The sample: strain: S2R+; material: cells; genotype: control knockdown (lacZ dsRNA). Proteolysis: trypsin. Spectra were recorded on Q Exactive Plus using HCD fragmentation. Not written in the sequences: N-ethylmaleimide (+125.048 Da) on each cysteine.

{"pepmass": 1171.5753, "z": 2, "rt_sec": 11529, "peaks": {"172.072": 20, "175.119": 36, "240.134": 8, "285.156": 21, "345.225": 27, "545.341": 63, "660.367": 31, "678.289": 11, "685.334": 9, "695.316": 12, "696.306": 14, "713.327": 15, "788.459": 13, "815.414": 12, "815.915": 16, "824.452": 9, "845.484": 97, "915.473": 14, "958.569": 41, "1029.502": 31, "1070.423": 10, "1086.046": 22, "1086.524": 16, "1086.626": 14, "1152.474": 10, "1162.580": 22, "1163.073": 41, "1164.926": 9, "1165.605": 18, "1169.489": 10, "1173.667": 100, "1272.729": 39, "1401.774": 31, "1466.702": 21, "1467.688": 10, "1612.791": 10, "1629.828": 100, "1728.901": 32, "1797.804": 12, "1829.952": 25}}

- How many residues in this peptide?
  Residues: 20.

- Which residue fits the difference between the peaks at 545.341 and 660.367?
  The interval measures 115.026 and matches aspartate (D), residue mass 115.027.

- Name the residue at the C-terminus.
  That is arginine (R).

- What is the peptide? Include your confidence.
  GNLCTVCEVSQIGKDSIGLR - 99%

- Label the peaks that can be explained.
  172.072,b2
175.119,y1
285.156,b3
345.225,y3
545.341,y5
660.367,y6
685.334,a6
695.316,b6-H2O
696.306,b6-NH3
713.327,b6
788.459,y7
815.414,y14++
815.915,y14++ isotope
845.484,y8
915.473,y16++
958.569,y9
1029.502,y17++
1070.423,b8
1086.046,y18++
1086.626,y10
1152.474,b9-NH3
1162.580,p-H2O++
1163.073,p-NH3++
1169.489,b9
1173.667,y11
1272.729,y12
1401.774,y13
1612.791,y14-NH3
1629.828,y14
1728.901,y15
1797.804,b15
1829.952,y16